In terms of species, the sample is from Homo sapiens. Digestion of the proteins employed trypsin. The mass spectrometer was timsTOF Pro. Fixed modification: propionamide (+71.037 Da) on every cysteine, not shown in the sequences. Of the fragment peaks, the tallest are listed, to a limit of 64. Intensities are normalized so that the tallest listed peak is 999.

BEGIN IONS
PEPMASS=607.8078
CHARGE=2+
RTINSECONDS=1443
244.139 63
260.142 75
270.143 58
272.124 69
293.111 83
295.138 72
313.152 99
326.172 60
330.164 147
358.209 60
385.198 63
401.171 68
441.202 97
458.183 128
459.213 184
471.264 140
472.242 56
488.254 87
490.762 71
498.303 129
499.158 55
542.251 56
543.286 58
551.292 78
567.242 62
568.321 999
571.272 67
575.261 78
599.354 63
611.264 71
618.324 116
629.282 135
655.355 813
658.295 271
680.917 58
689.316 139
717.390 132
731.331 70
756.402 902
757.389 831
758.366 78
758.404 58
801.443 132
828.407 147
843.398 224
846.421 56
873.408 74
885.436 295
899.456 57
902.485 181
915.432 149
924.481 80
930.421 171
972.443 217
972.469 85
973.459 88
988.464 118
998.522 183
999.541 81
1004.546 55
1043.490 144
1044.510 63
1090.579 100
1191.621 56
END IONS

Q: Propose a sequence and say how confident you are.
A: TDLETSPGAAPR, high

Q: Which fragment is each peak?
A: y5 (471.264), y6 (568.321), y7 (655.355), y8 (756.402), y9 (885.436), y10 (998.522), b3 (330.164), b4 (459.213), y6-17 (551.292), y10-18^2 (490.762), b4-18 (441.202), b5-18 (542.251), b6-18 (629.282), SPGA internal (313.152)